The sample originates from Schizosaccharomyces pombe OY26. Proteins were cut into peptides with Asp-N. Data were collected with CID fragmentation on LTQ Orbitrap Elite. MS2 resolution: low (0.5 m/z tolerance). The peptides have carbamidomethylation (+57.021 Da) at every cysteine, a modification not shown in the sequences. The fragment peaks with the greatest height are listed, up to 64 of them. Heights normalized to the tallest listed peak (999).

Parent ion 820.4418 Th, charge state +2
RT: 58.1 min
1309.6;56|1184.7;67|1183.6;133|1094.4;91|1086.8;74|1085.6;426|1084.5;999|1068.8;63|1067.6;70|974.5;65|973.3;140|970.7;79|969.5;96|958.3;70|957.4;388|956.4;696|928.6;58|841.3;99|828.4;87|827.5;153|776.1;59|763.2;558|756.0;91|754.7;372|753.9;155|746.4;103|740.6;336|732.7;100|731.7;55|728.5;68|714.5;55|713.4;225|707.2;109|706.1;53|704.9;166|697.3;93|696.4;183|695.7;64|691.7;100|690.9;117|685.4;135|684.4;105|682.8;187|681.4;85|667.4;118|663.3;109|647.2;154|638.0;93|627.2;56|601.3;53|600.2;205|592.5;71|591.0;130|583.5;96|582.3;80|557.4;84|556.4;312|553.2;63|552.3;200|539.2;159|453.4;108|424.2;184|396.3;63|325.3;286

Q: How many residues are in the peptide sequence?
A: Residue count: 14.

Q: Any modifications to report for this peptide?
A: No, none to report.

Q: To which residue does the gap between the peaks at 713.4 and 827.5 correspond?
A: Gap: 114.1 | Match: asparagine (N) | Residue mass: 114.0

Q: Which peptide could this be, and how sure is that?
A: DLSQRINEKPQVVN
Chance of being right: 0.99

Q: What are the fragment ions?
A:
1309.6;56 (b(11))|1184.7;67 (n/a)|1183.6;133 (n/a)|1094.4;91 (n/a)|1086.8;74 (n/a)|1085.6;426 (b(9) iso1)|1084.5;999 (b(9))|1068.8;63 (n/a)|1067.6;70 (b(9)-NH3)|974.5;65 (n/a)|973.3;140 (n/a)|970.7;79 (n/a)|969.5;96 (n/a)|958.3;70 (n/a)|957.4;388 (b(8) iso1)|956.4;696 (b(8))|928.6;58 (n/a)|841.3;99 (n/a)|828.4;87 (b(7) iso1)|827.5;153 (b(7))|776.1;59 (n/a)|763.2;558 (y(13)++)|756.0;91 (n/a)|754.7;372 (b(13)++)|753.9;155 (n/a)|746.4;103 (n/a)|740.6;336 (n/a)|732.7;100 (n/a)|731.7;55 (n/a)|728.5;68 (n/a)|714.5;55 (b(6) iso1)|713.4;225 (b(6))|707.2;109 (n/a)|706.1;53 (n/a)|704.9;166 (b(12)++)|697.3;93 (b(6)-NH3 iso1)|696.4;183 (b(6)-NH3)|695.7;64 (n/a)|691.7;100 (n/a)|690.9;117 (n/a)|685.4;135 (a(6))|684.4;105 (y(6))|682.8;187 (n/a)|681.4;85 (n/a)|667.4;118 (y(6)-NH3)|663.3;109 (y(11)++)|647.2;154 (n/a)|638.0;93 (n/a)|627.2;56 (n/a)|601.3;53 (b(5) iso1)|600.2;205 (b(5))|592.5;71 (n/a)|591.0;130 (n/a)|583.5;96 (n/a)|582.3;80 (b(5)-H2O)|557.4;84 (y(5) iso1)|556.4;312 (y(5))|553.2;63 (n/a)|552.3;200 (n/a)|539.2;159 (y(5)-NH3)|453.4;108 (n/a)|424.2;184 (n/a)|396.3;63 (n/a)|325.3;286 (n/a)